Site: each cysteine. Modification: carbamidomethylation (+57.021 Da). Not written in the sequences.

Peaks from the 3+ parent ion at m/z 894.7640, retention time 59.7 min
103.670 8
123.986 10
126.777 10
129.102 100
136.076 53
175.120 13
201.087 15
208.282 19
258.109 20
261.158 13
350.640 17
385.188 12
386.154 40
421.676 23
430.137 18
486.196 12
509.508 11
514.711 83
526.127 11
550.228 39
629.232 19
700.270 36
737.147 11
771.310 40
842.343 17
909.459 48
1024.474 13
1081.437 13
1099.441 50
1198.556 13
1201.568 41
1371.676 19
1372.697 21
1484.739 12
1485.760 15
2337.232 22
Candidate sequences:
* PCGDAQAAAEGAVLGLYEYDDLKQK | high
Formula: C116H180N30O41S
Theoretical neutral mass: 2681.2643 Da
Precursor error: +2.2 ppm
Cleavages seen: 9 of 24
From protein: Cytosol aminopeptidase (LAP3, P28838)
Position in protein: 144-168
Species: Homo sapiens
Measured neutral mass: 2681.270 Da
Termini: one end was not made by the enzyme
Order not fixed by the main ion series: P1-D4, A5-Q6, E10-A12, V13-L14, G15-L16, Y17-E18, Y19-K25
Labelled peaks: 129.102 = y1-H2O, 136.076 = immonium Y, 258.109 = internal AEG, 430.137 = b4, 629.232 = b6, 700.270 = b7, 771.310 = b8, 842.343 = b9, 909.459 = y7, 1081.437 = b12-H2O, 1099.441 = b12, 1201.568 = y9, 1371.676 = y11

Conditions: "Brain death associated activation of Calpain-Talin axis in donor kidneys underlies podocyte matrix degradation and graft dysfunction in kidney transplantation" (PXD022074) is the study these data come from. Source species: Homo sapiens. Proteolysis was carried out with trypsin. MS/MS acquired on Q Exactive HF.